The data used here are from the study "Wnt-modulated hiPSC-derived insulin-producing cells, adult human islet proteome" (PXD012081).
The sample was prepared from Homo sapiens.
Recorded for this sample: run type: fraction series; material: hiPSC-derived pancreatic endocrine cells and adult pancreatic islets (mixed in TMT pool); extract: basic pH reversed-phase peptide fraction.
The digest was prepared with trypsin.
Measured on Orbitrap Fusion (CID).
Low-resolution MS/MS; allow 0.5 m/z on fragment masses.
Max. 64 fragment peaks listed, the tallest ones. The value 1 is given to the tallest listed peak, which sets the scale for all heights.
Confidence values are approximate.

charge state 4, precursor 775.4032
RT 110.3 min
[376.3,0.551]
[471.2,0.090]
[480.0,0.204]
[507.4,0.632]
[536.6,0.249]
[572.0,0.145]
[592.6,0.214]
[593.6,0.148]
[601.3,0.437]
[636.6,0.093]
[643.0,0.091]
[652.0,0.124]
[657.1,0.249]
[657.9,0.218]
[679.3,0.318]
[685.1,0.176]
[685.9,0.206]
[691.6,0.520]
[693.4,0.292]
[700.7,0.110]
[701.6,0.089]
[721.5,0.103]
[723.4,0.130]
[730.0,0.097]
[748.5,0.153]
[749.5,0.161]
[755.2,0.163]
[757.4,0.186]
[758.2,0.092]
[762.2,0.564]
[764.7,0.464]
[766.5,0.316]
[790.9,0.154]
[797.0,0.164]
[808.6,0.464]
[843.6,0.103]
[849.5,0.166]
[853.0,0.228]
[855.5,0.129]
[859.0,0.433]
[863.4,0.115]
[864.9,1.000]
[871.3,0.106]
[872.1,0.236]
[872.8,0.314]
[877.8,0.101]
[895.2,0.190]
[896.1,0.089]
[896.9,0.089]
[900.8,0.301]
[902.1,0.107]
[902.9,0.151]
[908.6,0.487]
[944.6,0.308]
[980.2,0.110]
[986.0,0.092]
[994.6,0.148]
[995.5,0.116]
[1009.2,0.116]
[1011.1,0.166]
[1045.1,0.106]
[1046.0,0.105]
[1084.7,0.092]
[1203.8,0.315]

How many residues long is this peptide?
A total of 21 residues.

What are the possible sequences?
[+229.1629]-K[+229.1629]IAELEEEQSQGSTTNSDWMK[+229.1629] (near certain, 99%)

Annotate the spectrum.
y2 at 507.4, y1 at 376.3, b10++ or y4 at 808.6, b18++ at 1203.8, b11++ at 872.8, b13++ at 944.6, b12++ or b4 at 900.8, y3 at 693.4, b6++ at 572.0, b7++ at 636.6